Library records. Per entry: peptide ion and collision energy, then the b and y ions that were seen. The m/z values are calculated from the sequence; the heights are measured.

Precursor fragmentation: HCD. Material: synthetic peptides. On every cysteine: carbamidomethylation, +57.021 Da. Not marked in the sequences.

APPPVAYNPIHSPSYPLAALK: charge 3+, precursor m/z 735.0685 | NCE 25
'147.113': 21 "y1"
'169.097': 688 "b2"
'260.197': 19 "y2"
'266.150': 151 "b3"
'306.708': 2 "y6²⁺"
'331.234': 17 "y3"
'363.203': 10 "b4"
'402.271': 11 "y4"
'462.271': 16 "b5"
'480.282': 19 "y9²⁺"
'523.798': 13 "y10²⁺"
'533.308': 16 "b6"
'579.309': 31 "b11²⁺"
'592.327': 85 "y11²⁺"
'612.408': 32 "y6"
'622.825': 40 "b12²⁺"
'696.372': 4 "b7"
'697.396': 22 "y13²⁺"
'754.417': 8 "y14²⁺"
'775.471': 4 "y7"
'796.399': 4 "b15²⁺"
'810.414': 21 "b8"
'835.949': 20 "y15²⁺"
'862.503': 5 "y8"
'871.467': 27 "y16²⁺"
'901.467': 4 "b17²⁺"
'921.001': 16 "y17²⁺"
'936.986': 8 "b18²⁺"
'959.556': 94 "y9"
'969.528': 262 "y18²⁺"
'972.504': 10 "b19²⁺"
'1018.054': 1000 "y19²⁺"
'1020.551': 18 "b10"
'1029.046': 3 "b20²⁺"
'1046.588': 56 "y10"
'1066.581': 5 "y20²⁺"
'1157.610': 2 "b11"
'1183.647': 36 "y11"
'1244.642': 2 "b12"
'1393.784': 12 "y13"
'1507.827': 4 "y14"

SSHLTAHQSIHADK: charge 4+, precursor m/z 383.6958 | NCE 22
'147.113': 96 "y1"
'175.071': 192 "b2"
'235.622': 110 "y4²⁺"
'262.140': 45 "y2"
'263.635': 12 "b5²⁺"
'292.164': 11 "y5²⁺"
'312.130': 102 "b3"
'312.495': 207 "y8³⁺"
'333.177': 255 "y3"
'335.680': 56 "y6²⁺"
'336.174': 64 "y9³⁺"
'367.683': 168 "b7²⁺"
'369.856': 90 "y10³⁺"
'399.709': 124 "y7²⁺"
'400.535': 136 "b11³⁺"
'407.551': 271 "y11³⁺"
'424.214': 22 "b12³⁺"
'425.214': 20 "b4"
'431.712': 34 "b8²⁺"
'453.237': 1000 "y12³⁺"
'462.557': 212 "b13³⁺"
'468.238': 217 "y8²⁺"
'470.236': 104 "y4"
'475.228': 191 "b9²⁺"
'482.248': 216 "y13³⁺"
'503.757': 57 "y9²⁺"
'526.262': 48 "b5"
'531.770': 44 "b10²⁺"
'554.281': 137 "y10²⁺"
'583.320': 14 "y5"
'597.299': 51 "b6"
'610.823': 85 "y11²⁺"
'670.352': 65 "y6"
'798.410': 36 "y7"

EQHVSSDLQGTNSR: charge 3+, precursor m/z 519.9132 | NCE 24
'175.119': 13 "y1"
'239.124': 10 "y4²⁺"
'258.108': 6 "b2"
'262.151': 25 "y2"
'267.635': 21 "y5²⁺"
'291.138': 1 "b5²⁺"
'331.664': 93 "y6²⁺"
'334.654': 2 "b6²⁺"
'376.194': 70 "y3"
'388.206': 38 "y7²⁺"
'392.167': 89 "b7²⁺"
'395.167': 26 "b3"
'445.720': 1 "y8²⁺"
'448.709': 134 "b8²⁺"
'477.242': 111 "y4"
'489.236': 2 "y9²⁺"
'494.236': 53 "b4"
'512.738': 77 "b9²⁺"
'532.752': 11 "y10²⁺"
'534.263': 1000 "y5"
'541.249': 26 "b10²⁺"
'581.268': 21 "b5"
'591.773': 5 "b11²⁺"
'650.816': 8 "y12²⁺"
'662.322': 291 "y6"
'668.300': 12 "b6"
'692.310': 2 "b13²⁺"
'775.406': 9 "y7"
'783.327': 382 "b7"
'896.411': 194 "b8"
'1024.469': 16 "b9"
'1064.497': 3 "y10"
'1081.491': 4 "b10"

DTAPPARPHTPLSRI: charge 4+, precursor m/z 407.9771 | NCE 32
'132.102': 9 "y1"
'217.082': 81 "b2"
'288.203': 5 "y2"
'293.190': 96 "y5²⁺"
'343.713': 12 "y6²⁺"
'375.235': 54 "y3"
'415.579': 32 "y11³⁺"
'447.930': 235 "y12³⁺"
'488.319': 53 "y4"
'538.820': 7 "y9²⁺"
'574.338': 41 "y10²⁺"
'585.372': 187 "y5"
'622.865': 1000 "y11²⁺"
'671.391': 94 "y12²⁺"
'686.420': 10 "y6"
'920.531': 30 "y8"

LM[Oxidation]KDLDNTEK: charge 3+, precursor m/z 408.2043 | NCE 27
'147.113': 269 "y1"
'195.114': 25 "b3²⁺"
'246.127': 33 "y4²⁺"
'252.628': 35 "b4²⁺"
'261.127': 71 "b2"
'276.155': 59 "y2"
'309.170': 34 "b5²⁺"
'366.683': 122 "b6²⁺"
'377.203': 214 "y3"
'474.229': 78 "b8²⁺"
'481.743': 285 "y8²⁺"
'491.246': 357 "y4"
'504.249': 161 "b4"
'538.750': 33 "b9²⁺"
'555.261': 1000 "y9²⁺"
'606.273': 299 "y5"
'617.333': 75 "b5"
'719.357': 104 "y6"
'732.360': 47 "b6"
'834.384': 261 "y7"
'846.403': 22 "b7"

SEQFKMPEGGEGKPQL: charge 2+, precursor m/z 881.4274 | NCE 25
'217.082': 78 "b2"
'345.140': 310 "b3"
'357.213': 796 "y3"
'492.209': 189 "b4"
'542.330': 83 "y5"
'620.304': 133 "b5"
'709.361': 69 "y13²⁺"
'751.344': 749 "b6"
'773.390': 98 "y14²⁺"
'785.415': 83 "y8"
'815.880': 104 "b15²⁺"
'1011.511': 1000 "y10"
'1142.551': 414 "y11"
'1220.525': 103 "b11"
'1270.646': 120 "y12"
'1405.642': 533 "b13"

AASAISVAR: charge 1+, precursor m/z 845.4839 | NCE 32
'143.081': 35 "b2"
'175.119': 1000 "y1"
'230.114': 174 "b3"
'246.156': 128 "y2"
'301.151': 700 "b4"
'345.224': 157 "y3"
'414.235': 358 "b5"
'432.257': 141 "y4"
'501.267': 290 "b6"
'545.341': 65 "y5"
'600.335': 73 "b7"
'703.410': 67 "y7"

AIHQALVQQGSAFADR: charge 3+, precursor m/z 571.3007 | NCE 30
'175.119': 230 "y1"
'185.128': 98 "b2"
'290.146': 91 "y2"
'290.148': 91 "y5²⁺"
'317.687': 130 "b6²⁺"
'322.187': 115 "b3"
'361.183': 223 "y3"
'367.221': 112 "b7²⁺"
'426.204': 43 "y8²⁺"
'431.251': 87 "b8²⁺"
'490.233': 53 "y9²⁺"
'495.280': 89 "b9²⁺"
'508.251': 522 "y4"
'521.283': 414 "b5"
'523.791': 80 "b10²⁺"
'579.289': 382 "y5"
'634.367': 868 "b6"
'666.321': 343 "y6"
'723.342': 1000 "y7"
'733.436': 478 "b7"
'851.401': 418 "y8"
'861.494': 166 "b8"
'979.459': 92 "y9"

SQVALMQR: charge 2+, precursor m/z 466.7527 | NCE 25
'175.119': 63 "y1"
'216.098': 857 "b2"
'303.178': 73 "y2"
'315.166': 203 "b3"
'359.207': 13 "y6²⁺"
'386.203': 63 "b4"
'434.218': 167 "y3"
'499.287': 18 "b5"
'547.302': 257 "y4"
'618.339': 823 "y5"
'717.408': 1000 "y6"

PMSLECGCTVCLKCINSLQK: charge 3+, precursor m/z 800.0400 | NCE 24
'147.113': 111 "y1"
'229.101': 395 "b2"
'275.171': 99 "y2"
'316.133': 172 "b3"
'429.217': 62 "b4"
'558.259': 145 "b5"
'589.330': 56 "y5"
'840.915': 215 "y14²⁺"
'920.930': 345 "y15²⁺"
'985.452': 409 "y16²⁺"
'1041.994': 227 "y17²⁺"
'1085.510': 1000 "y18²⁺"
'1151.030': 236 "y19²⁺"

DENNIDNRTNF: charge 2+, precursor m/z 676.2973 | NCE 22
'166.086': 77 "y1"
'245.077': 197 "b2"
'280.129': 178 "y2"
'359.120': 110 "b3"
'381.177': 76 "y3"
'473.163': 319 "b4"
'536.736': 36 "b9²⁺"
'537.278': 88 "y4"
'554.263': 245 "y9²⁺"
'586.247': 420 "b5"
'593.758': 189 "b10²⁺"
'618.784': 26 "y10²⁺"
'651.321': 194 "y5"
'701.274': 37 "b6"
'766.348': 1000 "y6"
'815.317': 26 "b7"
'879.432': 276 "y7"
'971.418': 87 "b8"
'993.475': 159 "y8"
'1072.465': 128 "b9"
'1107.518': 82 "y9"
'1186.508': 33 "b10"